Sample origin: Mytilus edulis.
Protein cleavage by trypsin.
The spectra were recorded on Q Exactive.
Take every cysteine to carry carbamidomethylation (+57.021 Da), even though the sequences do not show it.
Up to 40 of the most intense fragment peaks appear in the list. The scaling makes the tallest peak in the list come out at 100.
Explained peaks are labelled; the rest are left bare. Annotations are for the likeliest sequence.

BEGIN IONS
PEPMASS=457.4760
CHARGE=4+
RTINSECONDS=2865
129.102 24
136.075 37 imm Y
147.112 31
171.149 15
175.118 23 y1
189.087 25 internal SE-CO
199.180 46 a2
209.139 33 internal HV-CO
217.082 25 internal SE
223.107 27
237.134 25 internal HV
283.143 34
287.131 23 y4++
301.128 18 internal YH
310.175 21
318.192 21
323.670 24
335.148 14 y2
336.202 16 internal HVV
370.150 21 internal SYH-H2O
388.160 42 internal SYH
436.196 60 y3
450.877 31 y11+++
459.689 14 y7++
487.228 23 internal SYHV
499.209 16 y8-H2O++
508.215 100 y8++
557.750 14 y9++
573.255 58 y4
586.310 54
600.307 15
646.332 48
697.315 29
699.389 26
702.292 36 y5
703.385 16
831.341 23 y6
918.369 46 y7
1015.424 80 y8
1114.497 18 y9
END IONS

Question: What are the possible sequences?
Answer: LLSYHVVPSEEHTCR
Probability: 99%
Competing matches: -

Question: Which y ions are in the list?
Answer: y1, y2, y3, y4, y5, y6, y7, y8, y9 and y11.

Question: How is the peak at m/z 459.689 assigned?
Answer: What appears at m/z 459.689 is y7++, namely the last 7 residues (SEEHTCR), charge 2+.

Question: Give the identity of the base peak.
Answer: The peak at m/z 508.215 is the ion y8++, which here means the last 8 residues (PSEEHTCR), charge 2+.

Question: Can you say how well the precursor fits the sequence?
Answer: Calculated m/z 457.4768 implies an error of -1.8 ppm.